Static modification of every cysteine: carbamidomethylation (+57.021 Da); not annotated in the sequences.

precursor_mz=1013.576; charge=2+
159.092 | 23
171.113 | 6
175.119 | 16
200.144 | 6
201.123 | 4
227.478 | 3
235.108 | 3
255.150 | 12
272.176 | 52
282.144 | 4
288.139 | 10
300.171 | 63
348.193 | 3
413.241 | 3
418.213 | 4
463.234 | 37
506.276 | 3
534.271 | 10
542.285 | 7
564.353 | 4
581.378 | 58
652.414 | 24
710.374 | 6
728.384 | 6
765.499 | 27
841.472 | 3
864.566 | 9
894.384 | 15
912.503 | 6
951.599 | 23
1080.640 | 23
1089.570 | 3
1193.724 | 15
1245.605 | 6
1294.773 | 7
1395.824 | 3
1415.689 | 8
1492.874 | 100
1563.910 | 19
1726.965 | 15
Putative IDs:
#1 WLYAPTTLESVIAPPLVR | 0.99
PTMs: none; Explained intensity: 84%; Precursor neutral mass: 2025.137 Da; Order not fixed by the main ion series: W1-L2, P14-V17
Matched peaks: W immonium 159.092; y1 175.119; YA internal 235.108; a2 272.176; b2 300.171; LYA internal 348.193; PTTL internal 413.241; b3 463.234; a4 506.276; b4 534.271; PTTLE internal 542.285; y5-NH3 564.353; y5 581.378; y6 652.414; y7 765.499; y8 864.566; y9 951.599; y10 1080.640; y11 1193.724; y12 1294.773; y13 1395.824; y14 1492.874; y15 1563.910; y16 1726.965

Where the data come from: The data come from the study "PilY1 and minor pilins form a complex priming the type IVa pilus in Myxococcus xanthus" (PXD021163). The sample was taken from Myxococcus xanthus DK 1622. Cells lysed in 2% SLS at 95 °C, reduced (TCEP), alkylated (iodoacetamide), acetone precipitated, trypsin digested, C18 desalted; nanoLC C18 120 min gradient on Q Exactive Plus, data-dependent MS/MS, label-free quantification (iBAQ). Experimental condition: strain: DK1622 derivative. The proteins underwent trypsin digestion.